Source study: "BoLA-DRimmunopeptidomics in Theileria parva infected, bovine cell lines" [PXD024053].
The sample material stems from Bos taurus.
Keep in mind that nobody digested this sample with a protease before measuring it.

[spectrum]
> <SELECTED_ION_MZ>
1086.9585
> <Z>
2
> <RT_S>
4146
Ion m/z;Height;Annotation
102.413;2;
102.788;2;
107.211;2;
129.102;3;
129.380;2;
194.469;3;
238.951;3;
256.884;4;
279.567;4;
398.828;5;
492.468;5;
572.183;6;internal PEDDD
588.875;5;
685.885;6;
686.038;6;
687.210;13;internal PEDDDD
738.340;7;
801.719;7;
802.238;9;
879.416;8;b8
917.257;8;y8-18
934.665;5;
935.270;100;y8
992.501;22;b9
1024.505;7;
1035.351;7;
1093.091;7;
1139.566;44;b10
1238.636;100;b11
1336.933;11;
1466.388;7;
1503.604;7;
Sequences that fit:
- AALLEEHDIFVPEDDDDDD [60%]
Observed mass: 2171.902 Da